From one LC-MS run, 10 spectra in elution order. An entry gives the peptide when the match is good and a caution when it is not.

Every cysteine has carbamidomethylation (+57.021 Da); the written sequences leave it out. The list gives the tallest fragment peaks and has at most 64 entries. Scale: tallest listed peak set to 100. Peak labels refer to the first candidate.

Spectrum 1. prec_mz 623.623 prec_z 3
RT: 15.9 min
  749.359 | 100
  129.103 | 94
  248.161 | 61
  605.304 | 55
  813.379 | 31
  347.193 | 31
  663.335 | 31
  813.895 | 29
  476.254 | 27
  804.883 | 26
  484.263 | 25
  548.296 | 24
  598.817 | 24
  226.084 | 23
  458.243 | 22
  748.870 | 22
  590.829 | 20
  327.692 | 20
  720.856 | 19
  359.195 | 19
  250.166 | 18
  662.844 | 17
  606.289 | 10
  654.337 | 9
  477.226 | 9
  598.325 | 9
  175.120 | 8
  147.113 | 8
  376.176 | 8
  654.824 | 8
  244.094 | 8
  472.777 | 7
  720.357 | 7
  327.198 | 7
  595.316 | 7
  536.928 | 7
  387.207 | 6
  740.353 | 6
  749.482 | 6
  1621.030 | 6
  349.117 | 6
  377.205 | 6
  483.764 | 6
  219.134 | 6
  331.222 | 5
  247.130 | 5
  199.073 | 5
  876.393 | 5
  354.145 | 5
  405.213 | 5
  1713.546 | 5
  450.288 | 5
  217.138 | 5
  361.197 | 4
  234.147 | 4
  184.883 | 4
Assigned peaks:
* 175.120 = y1
* 331.222 = y2
* 327.692 = y5++
* 484.263 = y8++
* 548.296 = y9++
* 598.817 = y10++
* 663.335 = y11++
* 720.856 = y12++
* 749.359 = y13++
* 813.379 = y14++
* 244.094 = b2
* 654.337 = y11-H2O++
* 654.824 = y11-NH3++
* 740.353 = y13-H2O++
* 804.883 = y14-NH3++
* 226.084 = b2-H2O
* 354.145 = b3-H2O
Top candidate: ENQGDETQGQQPPQ[Deamidated]RR
Match probability: 30%
Lower-ranked matches: ENQGDETQGQQ[Deamidated]PPQRR, probability 25%; ENQGDETQGQ[Deamidated]QPPQRR, probability 25%; ENQGDETQ[Deamidated]GQQPPQRR, probability 20%

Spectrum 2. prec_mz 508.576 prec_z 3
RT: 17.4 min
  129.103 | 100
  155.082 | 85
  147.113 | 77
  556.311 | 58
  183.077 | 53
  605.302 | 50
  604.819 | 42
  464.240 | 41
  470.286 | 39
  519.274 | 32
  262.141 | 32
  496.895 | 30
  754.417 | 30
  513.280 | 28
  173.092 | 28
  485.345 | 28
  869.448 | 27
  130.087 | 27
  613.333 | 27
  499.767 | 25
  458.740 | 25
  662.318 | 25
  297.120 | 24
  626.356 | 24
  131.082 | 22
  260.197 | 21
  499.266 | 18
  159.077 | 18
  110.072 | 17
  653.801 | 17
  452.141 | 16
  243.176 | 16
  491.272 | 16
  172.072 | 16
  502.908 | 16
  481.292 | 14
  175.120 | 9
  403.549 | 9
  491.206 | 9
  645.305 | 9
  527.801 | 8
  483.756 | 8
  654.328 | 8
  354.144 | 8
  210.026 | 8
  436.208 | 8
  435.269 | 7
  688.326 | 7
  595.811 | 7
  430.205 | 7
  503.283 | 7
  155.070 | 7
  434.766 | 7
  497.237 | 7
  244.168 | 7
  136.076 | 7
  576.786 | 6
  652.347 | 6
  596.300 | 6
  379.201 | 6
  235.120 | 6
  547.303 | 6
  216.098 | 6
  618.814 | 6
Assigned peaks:
* 147.113 = y1
* 260.197 = y2
* 485.345 = y4
* 243.176 = y4++
* 652.347 = y5
* 483.756 = y8++
* 519.274 = y9++
* 576.786 = y10++
* 605.302 = y11++
* 662.318 = y12++
* 129.103 = y1-H2O
* 130.087 = y1-NH3
* 434.766 = y8-H3PO4++
* 470.286 = y9-H3PO4++
* 527.801 = y10-H3PO4++
* 556.311 = y11-H3PO4++
* 596.300 = y11-H2O++
* 613.333 = y12-H3PO4++
* 653.801 = y12-NH3++
* 183.077 = b2-H2O
* 297.120 = b3-H2O
* 354.144 = b4-H2O
* 173.092 = a2
* 502.908 = prec-NH3+++
* 172.072 = int(NG)
* 435.269 = y8-H3PO4++ isotope
Top candidate: EANGDAGEKS[Phospho]PKLK
Match probability: 98%

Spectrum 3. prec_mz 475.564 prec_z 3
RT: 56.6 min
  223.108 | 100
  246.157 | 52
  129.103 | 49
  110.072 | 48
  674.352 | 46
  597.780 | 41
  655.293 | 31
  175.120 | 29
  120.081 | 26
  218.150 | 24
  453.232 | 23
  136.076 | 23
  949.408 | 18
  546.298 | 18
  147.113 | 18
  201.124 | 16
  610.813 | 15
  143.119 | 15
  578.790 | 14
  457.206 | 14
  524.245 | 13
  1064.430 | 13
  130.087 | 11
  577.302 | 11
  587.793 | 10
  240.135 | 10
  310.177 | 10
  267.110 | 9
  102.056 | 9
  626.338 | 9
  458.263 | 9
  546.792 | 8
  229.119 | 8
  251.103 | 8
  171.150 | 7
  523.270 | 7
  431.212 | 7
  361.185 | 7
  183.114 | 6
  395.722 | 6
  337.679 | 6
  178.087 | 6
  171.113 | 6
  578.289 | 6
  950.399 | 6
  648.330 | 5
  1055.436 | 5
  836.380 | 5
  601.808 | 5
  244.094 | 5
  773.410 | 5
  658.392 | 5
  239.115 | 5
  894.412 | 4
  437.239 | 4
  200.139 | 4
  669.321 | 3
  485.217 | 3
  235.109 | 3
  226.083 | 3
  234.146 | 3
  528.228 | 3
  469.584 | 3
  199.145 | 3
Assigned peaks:
* 147.113 = y1
* 218.150 = y2
* 577.302 = y5
* 674.352 = y6
* 337.679 = y6++
* 523.270 = y9++
* 587.793 = y10++
* 669.321 = y11++
* 251.103 = b2
* 129.103 = y1-H2O
* 130.087 = y1-NH3
* 200.139 = y2-H2O
* 201.124 = y2-NH3
* 578.790 = y10-H2O++
* 223.108 = a2
* 457.206 = int(PPFD)
* 102.056 = Imm-E
* 120.081 = Imm-F
* 136.076 = Imm-Y
Top candidate: SYENQ[Deamidated]KPPFDAK
Match probability: 50%
Lower-ranked matches: SYEN[Deamidated]QKPPFDAK, probability 45%

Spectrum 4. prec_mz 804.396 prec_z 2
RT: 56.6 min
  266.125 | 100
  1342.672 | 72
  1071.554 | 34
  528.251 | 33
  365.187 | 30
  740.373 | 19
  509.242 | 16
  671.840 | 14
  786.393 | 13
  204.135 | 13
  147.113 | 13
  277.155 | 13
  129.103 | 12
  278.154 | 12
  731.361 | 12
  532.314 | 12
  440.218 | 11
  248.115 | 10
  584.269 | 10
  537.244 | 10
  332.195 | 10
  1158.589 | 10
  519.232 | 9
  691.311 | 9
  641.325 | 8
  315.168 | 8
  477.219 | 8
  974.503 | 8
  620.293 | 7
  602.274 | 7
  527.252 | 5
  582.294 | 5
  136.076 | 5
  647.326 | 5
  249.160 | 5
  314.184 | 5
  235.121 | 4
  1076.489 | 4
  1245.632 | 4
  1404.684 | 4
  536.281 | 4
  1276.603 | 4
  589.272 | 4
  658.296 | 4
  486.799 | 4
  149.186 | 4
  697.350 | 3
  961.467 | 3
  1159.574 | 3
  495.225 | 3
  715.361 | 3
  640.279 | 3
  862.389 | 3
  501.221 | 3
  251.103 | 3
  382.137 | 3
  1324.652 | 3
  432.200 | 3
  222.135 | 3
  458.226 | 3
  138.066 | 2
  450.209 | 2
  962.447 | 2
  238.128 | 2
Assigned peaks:
* 147.113 = y1
* 204.135 = y2
* 332.195 = y3
* 532.314 = y5
* 974.503 = y9
* 1071.554 = y10
* 536.281 = y10++
* 1158.589 = y11
* 1245.632 = y12
* 1342.672 = y13
* 671.840 = y13++
* 740.373 = y14++
* 266.125 = b3
* 450.209 = b5
* 537.244 = b6
* 731.361 = b8
* 862.389 = b9
* 961.467 = b10
* 1076.489 = b11
* 589.272 = b12++
* 1276.603 = b13
* 129.103 = y1-H2O
* 314.184 = y3-H2O
* 315.168 = y3-NH3
* 1324.652 = y13-H2O
* 248.115 = b3-H2O
* 432.200 = b5-H2O
* 519.232 = b6-H2O
* 238.128 = a3
* 235.121 = int(HP)
Top candidate: AGHPSSPPMVDTVQGK
Match probability: 99%

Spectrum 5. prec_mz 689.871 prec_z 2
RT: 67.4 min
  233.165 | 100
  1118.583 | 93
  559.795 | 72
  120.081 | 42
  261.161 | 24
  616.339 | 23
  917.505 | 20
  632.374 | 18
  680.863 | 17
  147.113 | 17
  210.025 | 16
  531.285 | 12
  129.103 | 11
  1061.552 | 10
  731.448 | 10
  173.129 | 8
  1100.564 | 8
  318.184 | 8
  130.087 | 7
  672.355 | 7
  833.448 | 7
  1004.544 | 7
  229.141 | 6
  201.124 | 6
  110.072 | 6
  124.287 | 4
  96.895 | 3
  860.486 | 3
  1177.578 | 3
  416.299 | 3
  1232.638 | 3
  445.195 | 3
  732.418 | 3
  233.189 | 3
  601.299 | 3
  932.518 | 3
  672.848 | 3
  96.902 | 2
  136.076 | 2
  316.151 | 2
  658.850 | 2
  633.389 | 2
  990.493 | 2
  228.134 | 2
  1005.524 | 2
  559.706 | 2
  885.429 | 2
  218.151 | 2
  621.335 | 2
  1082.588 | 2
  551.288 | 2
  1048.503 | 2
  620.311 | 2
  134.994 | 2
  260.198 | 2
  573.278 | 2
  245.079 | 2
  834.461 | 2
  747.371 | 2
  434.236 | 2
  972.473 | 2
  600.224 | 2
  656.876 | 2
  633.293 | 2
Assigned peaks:
* 147.113 = y1
* 260.198 = y2
* 416.299 = y3
* 632.374 = y5
* 731.448 = y6
* 860.486 = y7
* 917.505 = y8
* 1004.544 = y9
* 531.285 = y10++
* 1118.583 = y11
* 559.795 = y11++
* 616.339 = y12++
* 261.161 = b2
* 318.184 = b3
* 747.371 = b8
* 1232.638 = b12
* 129.103 = y1-H2O
* 130.087 = y1-NH3
* 1100.564 = y11-H2O
* 551.288 = y11-NH3++
* 233.165 = a2
* 680.863 = prec-H2O++
* 228.134 = int(IGG)
* 316.151 = int(Q[Deamidated]VS)
* 445.195 = int(Q[Deamidated]VSE)
* 120.081 = Imm-F
Top candidate: FIGGSGQ[Deamidated]VSERIK
Match probability: 99%

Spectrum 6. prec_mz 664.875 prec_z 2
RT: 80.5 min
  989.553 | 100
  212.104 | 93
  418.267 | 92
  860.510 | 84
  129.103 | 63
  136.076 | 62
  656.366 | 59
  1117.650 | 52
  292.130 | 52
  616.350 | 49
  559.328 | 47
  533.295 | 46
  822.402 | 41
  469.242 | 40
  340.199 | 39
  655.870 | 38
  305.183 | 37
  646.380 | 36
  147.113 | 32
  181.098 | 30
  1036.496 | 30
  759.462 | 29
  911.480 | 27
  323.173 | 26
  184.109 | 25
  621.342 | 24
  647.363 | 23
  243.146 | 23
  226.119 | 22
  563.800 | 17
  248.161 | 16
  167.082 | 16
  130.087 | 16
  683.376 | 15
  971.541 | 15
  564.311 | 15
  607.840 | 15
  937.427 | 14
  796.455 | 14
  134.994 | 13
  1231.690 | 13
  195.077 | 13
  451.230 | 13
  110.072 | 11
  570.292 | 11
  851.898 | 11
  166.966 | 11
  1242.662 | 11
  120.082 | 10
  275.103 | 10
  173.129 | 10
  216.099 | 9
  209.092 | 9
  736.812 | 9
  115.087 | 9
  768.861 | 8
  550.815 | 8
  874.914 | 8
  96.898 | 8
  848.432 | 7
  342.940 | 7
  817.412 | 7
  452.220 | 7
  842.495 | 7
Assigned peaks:
* 147.113 = y1
* 248.161 = y2
* 305.183 = y3
* 418.267 = y4
* 533.295 = y5
* 646.380 = y6
* 759.462 = y7
* 860.510 = y8
* 989.553 = y9
* 1117.650 = y10
* 559.328 = y10++
* 1231.690 = y11
* 616.350 = y11++
* 212.104 = b2
* 340.199 = b3
* 469.242 = b4
* 570.292 = b5
* 683.376 = b6
* 796.455 = b7
* 911.480 = b8
* 129.103 = y1-H2O
* 130.087 = y1-NH3
* 842.495 = y8-H2O
* 971.541 = y9-H2O
* 550.815 = y10-NH3++
* 607.840 = y11-NH3++
* 195.077 = b2-NH3
* 323.173 = b3-NH3
* 451.230 = b4-H2O
* 452.220 = b4-NH3
* 184.109 = a2
* 655.870 = prec-H2O++
* 656.366 = prec-NH3++
* 243.146 = int(NK)
Top candidate: PNKETLIDLGTK
Match probability: 99%

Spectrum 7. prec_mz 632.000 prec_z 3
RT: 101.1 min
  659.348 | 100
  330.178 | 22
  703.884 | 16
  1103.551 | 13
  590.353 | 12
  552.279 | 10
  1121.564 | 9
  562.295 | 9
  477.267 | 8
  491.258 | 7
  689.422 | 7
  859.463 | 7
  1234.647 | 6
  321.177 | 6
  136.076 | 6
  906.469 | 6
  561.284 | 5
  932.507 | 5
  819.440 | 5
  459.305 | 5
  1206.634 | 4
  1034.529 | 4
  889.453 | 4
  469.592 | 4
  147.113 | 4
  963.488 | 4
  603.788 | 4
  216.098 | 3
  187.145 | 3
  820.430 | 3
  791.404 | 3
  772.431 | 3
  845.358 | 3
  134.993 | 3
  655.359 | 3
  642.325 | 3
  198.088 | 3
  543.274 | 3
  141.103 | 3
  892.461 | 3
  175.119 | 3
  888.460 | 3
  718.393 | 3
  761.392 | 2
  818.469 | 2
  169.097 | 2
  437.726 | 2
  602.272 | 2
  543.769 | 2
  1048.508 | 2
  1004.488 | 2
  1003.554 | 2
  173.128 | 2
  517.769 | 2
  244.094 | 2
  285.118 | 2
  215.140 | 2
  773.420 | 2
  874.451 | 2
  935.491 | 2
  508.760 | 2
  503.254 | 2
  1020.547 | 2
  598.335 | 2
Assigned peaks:
* 175.119 = y1
* 491.258 = y4
* 562.295 = y5
* 659.348 = y6
* 330.178 = y6++
* 772.431 = y7
* 859.463 = y8
* 718.393 = b6
* 819.440 = b7
* 906.469 = b8
* 1034.529 = b9
* 517.769 = b9++
* 1121.564 = b10
* 561.284 = b10++
* 1234.647 = b11
* 642.325 = y6-NH3
* 888.460 = b8-H2O
* 508.760 = b9-H2O++
* 1103.551 = b10-H2O
* 552.279 = b10-H2O++
* 141.103 = int(PA-CO)
* 169.097 = int(PA)
* 198.088 = int(SQ-H2O)
* 216.098 = int(SQ)
Top candidate: VDLRFSTSQSLPASQTR picked at isotope +1
Match probability: 99%

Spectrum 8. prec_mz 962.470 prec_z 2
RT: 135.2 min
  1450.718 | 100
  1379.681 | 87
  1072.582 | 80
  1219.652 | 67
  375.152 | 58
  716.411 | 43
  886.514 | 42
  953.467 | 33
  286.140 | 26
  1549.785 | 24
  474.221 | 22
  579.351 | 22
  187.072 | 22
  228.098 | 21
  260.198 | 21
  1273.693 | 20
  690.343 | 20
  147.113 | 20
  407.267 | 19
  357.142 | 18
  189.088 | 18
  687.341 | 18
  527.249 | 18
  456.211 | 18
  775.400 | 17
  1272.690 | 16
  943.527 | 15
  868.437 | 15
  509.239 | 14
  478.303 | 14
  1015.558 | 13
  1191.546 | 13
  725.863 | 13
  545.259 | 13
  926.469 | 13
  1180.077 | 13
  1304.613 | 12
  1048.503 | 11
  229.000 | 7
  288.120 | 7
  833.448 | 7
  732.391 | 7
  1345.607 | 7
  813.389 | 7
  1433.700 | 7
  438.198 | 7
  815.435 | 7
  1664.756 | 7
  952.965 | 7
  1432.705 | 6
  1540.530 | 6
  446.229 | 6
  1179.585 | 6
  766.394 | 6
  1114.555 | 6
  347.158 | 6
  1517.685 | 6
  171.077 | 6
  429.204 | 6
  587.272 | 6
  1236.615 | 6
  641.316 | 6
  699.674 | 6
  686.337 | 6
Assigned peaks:
* 147.113 = y1
* 260.198 = y2
* 407.267 = y3
* 478.303 = y4
* 579.351 = y5
* 716.411 = y6
* 886.514 = y8
* 1015.558 = y9
* 1072.582 = y10
* 1219.652 = y11
* 1379.681 = y12
* 690.343 = y12++
* 1450.718 = y13
* 725.863 = y13++
* 1549.785 = y14
* 775.400 = y14++
* 868.437 = y16++
* 189.088 = b2
* 375.152 = b4
* 474.221 = b5
* 545.259 = b6
* 1517.685 = b15
* 1664.756 = b16
* 1432.705 = y13-H2O
* 1433.700 = y13-NH3
* 766.394 = y14-H2O++
* 171.077 = b2-H2O
* 228.098 = b3-H2O
* 357.142 = b4-H2O
* 456.211 = b5-H2O
* 527.249 = b6-H2O
* 347.158 = a4
* 446.229 = a5
* 953.467 = prec-H2O++
* 187.072 = int(GE)
* 286.140 = int(GEV)
* 288.120 = int(TGE)
Top candidate: STGEVACFGEGIHTAFLK
Match probability: 99%

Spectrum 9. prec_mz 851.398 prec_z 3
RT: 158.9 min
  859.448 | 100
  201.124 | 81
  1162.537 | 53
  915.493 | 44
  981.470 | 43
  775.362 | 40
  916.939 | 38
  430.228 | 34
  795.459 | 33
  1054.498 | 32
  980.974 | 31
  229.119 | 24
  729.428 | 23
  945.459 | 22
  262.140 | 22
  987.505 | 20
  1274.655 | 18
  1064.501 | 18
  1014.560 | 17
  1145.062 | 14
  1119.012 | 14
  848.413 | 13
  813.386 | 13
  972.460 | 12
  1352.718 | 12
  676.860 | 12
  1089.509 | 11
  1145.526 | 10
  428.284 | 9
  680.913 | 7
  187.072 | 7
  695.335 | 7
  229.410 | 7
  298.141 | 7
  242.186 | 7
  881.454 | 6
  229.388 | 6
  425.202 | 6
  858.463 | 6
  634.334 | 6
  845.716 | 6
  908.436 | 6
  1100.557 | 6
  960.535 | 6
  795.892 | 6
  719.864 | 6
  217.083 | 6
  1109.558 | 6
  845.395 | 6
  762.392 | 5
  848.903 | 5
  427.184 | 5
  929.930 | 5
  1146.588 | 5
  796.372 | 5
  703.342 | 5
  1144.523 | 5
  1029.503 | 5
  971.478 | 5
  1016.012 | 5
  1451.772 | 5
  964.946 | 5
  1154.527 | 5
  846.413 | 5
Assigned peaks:
* 262.140 = y2
* 425.202 = y3
* 695.335 = y6
* 971.478 = y8
* 848.413 = y13++
* 916.939 = y14++
* 980.974 = y15++
* 1054.498 = y16++
* 1119.012 = y17++
* 1162.537 = y18++
* 229.119 = b2
* 964.946 = b15++
* 1064.501 = b17++
* 1109.558 = y9-H2O
* 775.362 = y12-NH3++
* 908.436 = y14-NH3++
* 972.460 = y15-NH3++
* 298.141 = b3-H2O
* 427.184 = b4-H2O
* 201.124 = a2
* 845.395 = prec-H2O+++
* 845.716 = prec-NH3+++
* 217.083 = int(SE)
* 981.470 = y15++ isotope
Top candidate: DISEFQHEEFYRYIAQAYDK
Match probability: 99%

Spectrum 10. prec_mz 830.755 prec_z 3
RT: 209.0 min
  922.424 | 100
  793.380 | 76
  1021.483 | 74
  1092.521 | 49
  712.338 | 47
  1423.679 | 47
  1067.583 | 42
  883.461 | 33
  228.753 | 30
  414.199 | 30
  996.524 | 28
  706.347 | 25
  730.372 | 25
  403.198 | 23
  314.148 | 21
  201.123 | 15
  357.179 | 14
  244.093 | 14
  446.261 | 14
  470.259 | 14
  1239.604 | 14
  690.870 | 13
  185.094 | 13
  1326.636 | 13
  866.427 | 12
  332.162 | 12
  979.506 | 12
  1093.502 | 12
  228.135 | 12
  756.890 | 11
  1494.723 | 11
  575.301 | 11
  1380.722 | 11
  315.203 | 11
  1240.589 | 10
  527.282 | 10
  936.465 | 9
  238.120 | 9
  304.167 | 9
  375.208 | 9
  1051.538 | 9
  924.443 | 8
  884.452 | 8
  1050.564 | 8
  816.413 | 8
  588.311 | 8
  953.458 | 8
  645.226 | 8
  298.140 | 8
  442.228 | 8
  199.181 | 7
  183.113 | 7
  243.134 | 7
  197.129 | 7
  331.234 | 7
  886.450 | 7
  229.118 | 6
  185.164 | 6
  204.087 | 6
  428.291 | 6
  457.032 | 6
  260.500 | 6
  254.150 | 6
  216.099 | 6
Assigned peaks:
* 331.234 = y3
* 446.261 = y4
* 575.301 = y5
* 706.347 = y6
* 793.380 = y7
* 922.424 = y8
* 1021.483 = y9
* 1092.521 = y10
* 1239.604 = y11
* 1326.636 = y12
* 1423.679 = y13
* 712.338 = y13++
* 1494.723 = y14
* 228.135 = b2
* 357.179 = b3
* 470.259 = b4
* 883.461 = b7
* 442.228 = b7++
* 996.524 = b8
* 1067.583 = b9
* 866.427 = b7-NH3
* 979.506 = b8-NH3
* 1050.564 = b9-NH3
* 1380.722 = b12-H2O
* 690.870 = b12-H2O++
* 884.452 = b16-NH3++
* 185.094 = int(PS)
* 201.123 = int(VE-CO)
* 216.099 = int(NE-CO)
* 229.118 = int(VE)
* 243.134 = int(EI)
* 244.093 = int(NE)
* 314.148 = int(PSF-H2O)
* 332.162 = int(PSF)
* 403.198 = int(APSF)
* 414.199 = int(NEK[Acetyl])
* 527.282 = int(INEK[Acetyl])
Top candidate: LNEINEK[Acetyl]IAPSFAVESMEDALK
Match probability: 90%

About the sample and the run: Sample source (organism): Mus musculus. Sample conditions: material: primary hepatocytes; genotype: liver-specific Cluh knockout. Protein cleavage by trypsin. Fragment spectra were generated by HCD and measured on Q Exactive.